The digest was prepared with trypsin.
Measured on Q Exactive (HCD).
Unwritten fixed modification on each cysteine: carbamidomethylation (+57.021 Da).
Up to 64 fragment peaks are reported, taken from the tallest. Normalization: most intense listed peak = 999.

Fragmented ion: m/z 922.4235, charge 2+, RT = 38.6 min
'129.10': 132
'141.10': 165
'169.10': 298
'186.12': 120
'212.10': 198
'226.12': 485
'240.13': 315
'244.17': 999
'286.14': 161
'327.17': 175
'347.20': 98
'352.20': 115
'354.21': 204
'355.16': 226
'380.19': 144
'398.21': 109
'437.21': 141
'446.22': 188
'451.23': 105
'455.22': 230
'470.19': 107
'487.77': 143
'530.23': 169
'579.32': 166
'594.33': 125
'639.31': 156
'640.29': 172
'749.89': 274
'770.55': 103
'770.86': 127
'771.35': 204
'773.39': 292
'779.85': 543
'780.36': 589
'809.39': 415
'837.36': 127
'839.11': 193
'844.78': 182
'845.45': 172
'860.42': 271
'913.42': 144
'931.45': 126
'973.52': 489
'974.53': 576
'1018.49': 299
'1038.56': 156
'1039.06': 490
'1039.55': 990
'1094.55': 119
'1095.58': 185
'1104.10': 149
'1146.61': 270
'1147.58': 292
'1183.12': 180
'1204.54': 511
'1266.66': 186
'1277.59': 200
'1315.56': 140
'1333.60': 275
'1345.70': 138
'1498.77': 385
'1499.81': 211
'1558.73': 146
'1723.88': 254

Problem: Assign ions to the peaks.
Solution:
m/z 244.17: y2
m/z 446.22: y4
m/z 773.39: y7
m/z 860.42: y8
m/z 931.45: y9
m/z 1018.49: y10
m/z 1204.54: y12
m/z 1333.60: y13
m/z 1558.73: y15
m/z 779.85: y15²⁺
m/z 837.36: y16²⁺
m/z 286.14: b3
m/z 640.29: b6
m/z 129.10: y1-H2O
m/z 1315.56: y13-H2O
m/z 770.86: y15-H2O²⁺
m/z 771.35: y15-NH3²⁺
m/z 913.42: precursor-H2O²⁺
m/z 355.16: internal PQE
m/z 470.19: internal DPQE
m/z 530.23: internal PMVSD
m/z 780.36: y15²⁺+i

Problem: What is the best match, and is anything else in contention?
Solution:
  VADPQEGESASPMVSDPK (99%)